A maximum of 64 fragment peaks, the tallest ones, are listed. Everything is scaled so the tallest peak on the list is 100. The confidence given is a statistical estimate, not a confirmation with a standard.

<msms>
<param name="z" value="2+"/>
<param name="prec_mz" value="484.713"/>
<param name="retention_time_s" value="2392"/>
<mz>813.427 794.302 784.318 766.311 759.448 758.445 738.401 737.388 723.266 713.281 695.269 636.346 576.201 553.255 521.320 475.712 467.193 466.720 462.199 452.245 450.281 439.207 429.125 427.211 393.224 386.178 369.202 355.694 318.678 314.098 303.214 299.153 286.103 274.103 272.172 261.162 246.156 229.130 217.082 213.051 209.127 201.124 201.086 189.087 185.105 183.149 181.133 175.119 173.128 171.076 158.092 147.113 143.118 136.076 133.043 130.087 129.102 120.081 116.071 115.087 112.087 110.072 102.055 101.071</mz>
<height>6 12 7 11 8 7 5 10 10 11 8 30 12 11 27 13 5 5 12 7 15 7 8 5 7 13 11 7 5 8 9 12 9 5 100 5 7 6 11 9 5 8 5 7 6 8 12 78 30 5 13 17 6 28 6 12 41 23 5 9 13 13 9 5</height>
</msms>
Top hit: (fo)-RAC(cam)C(cam)FAR [likely]
Measured neutral mass: 967.411 Da
Fragment assignments: imm R-NH3 (112.09), imm F (120.08), imm C(cam) (133.04), y1-NH3 (158.09), y1 (175.12), b1 (185.11), y2-NH3 (229.13), y2 (246.16), y3 (393.22), parent-H2O++ (475.71), y4 (553.26), b4 (576.20), a5 (695.27), y5 (713.28), b5 (723.27), a6 (766.31), y6 (784.32), b6 (794.30)

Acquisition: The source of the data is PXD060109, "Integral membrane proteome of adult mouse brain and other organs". Sample: Mus musculus. Label-free quantitative proteomics of integral membrane fractions from brain and other organs of adult wild-type mice, used to compare the abundance of calcium transport systems (PMCA, NCX, SERCA) across tissues. There is one run per tissue. enzyme=trypsin.